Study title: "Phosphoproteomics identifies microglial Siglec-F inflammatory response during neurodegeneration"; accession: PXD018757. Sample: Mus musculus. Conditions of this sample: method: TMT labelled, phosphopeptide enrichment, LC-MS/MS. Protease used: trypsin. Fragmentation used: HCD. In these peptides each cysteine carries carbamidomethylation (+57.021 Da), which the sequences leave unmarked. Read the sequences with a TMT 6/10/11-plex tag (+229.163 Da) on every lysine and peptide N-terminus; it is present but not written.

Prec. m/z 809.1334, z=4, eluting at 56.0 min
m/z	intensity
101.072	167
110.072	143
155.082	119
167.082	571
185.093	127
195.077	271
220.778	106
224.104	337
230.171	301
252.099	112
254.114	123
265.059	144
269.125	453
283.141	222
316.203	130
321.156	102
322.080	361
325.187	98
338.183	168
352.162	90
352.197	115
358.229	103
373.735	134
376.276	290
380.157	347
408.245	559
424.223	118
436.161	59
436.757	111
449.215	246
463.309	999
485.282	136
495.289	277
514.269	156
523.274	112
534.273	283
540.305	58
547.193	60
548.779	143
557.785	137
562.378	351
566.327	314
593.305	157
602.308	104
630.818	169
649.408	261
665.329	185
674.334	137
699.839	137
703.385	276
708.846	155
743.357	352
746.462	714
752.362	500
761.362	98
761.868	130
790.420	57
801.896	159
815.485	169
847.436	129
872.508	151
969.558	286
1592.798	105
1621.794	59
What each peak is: {"376.28": "y1", "463.31": "y2", "562.38": "y3", "649.41": "y4", "746.46": "y5", "373.74": "y5++", "534.27": "y8++", "358.23": "b2", "495.29": "b3", "566.33": "b4", "703.39": "b5", "352.20": "b5++", "790.42": "b6", "847.44": "b7", "424.22": "b7++", "523.27": "b9++", "602.31": "b11++", "630.82": "b12++", "674.33": "b13++", "316.20": "y4-H2O++", "815.49": "y6-H3PO4", "408.25": "y6-H3PO4++", "872.51": "y7-H3PO4", "436.76": "y7-H3PO4++", "969.56": "y8-H3PO4", "485.28": "y8-H3PO4++", "514.27": "b9-H2O++", "557.79": "b10-H2O++", "593.31": "b11-H2O++", "665.33": "b13-H2O++", "708.85": "b14-H3PO4++", "752.36": "b15-H3PO4++", "801.90": "b16-H3PO4++", "155.08": "int GP", "167.08": "int PS-H2O", "185.09": "int PS", "265.06": "int S[Phospho]P", "283.14": "int PGQ", "322.08": "int PGS[Phospho]", "101.07": "immonium Q", "110.07": "immonium H", "230.17": "cleaved tag"}
Candidate: GAHAHSGPTSAGSS[Phospho]SVPSPGQPGS[Phospho]PSVSK, weak; alternatively GAHAHSGPTSAGS[Phospho]SSVPSPGQPGS[Phospho]PSVSK, very weak; alternatively GAHAHSGPTS[Phospho]AGSSSVPSPGQPGS[Phospho]PSVSK, very weak; alternatively GAHAHSGPTSAGSSS[Phospho]VPSPGQPGS[Phospho]PSVSK, very weak
Source protein: Protein piccolo (Pclo, Q9QYX7) | Residues: 4575-4603 | Organism: Mus musculus